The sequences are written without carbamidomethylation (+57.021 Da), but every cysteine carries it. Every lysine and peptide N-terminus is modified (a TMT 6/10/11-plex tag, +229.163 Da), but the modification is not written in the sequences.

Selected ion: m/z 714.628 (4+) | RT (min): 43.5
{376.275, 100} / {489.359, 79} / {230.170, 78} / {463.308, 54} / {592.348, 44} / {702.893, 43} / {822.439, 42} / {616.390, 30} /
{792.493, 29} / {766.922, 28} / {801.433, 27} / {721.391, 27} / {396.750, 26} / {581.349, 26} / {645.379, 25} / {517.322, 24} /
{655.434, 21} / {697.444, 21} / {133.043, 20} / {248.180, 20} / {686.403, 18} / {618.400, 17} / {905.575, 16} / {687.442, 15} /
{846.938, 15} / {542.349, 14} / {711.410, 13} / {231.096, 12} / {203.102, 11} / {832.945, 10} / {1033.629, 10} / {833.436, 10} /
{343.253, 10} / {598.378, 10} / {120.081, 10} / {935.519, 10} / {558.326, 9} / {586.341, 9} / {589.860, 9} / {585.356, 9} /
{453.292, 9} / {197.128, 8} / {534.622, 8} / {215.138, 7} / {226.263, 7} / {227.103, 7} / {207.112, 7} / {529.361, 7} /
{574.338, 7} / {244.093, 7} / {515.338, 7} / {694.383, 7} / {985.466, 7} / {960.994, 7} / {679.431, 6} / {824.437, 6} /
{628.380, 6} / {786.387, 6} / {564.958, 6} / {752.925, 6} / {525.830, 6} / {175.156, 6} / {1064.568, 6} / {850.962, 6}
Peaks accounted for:
376.275  y1 +K
463.308  y2 +S
592.348  y3 +E
721.391  y4 +E
822.439  y5 +T
935.519  y6 +I
1064.568  y7 +E
343.253  b1 +L
542.349  b3 +AQ
655.434  b4 +I
792.493  b5 +H
396.750  b5^2+
905.575  b6 +I
453.292  b6^2+
1033.629  b7 +Q
517.322  b7^2+
581.349  b8^2+ +Q
645.379  b9^2+ +Q
702.893  b10^2+ +D
766.922  b11^2+ +Q
846.938  b12^2+ +C
960.994  b14^2+ +VE
574.338  y3-H2O
694.383  b10-NH3^2+
197.128  IT-H2O internal
203.102  TE-CO internal
215.138  IT internal
231.096  TE internal
244.093  QD internal
133.043  immonium C(cam)
230.170  intact tag
Candidate sequences:
- LAQIHIQQQDQCVEITEESK (almost certain, 99%)
Modified residues: only the fixed ones; Monoisotopic mass: 2854.4901 Da; Matched intensity: 64%; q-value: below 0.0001; Protein's organism: Homo sapiens; Observed mass: 2854.483 Da

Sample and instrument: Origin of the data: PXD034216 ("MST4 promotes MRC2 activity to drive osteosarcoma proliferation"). The sample was sourced from Homo sapiens. Sample details: strain: SaOS-2; material: osteosarcoma cells; tmt mix: MST4 overexpression and empty vector control, three replicates each. The digest was prepared with trypsin. Fragmentation was carried out by HCD, with Orbitrap Fusion as the instrument.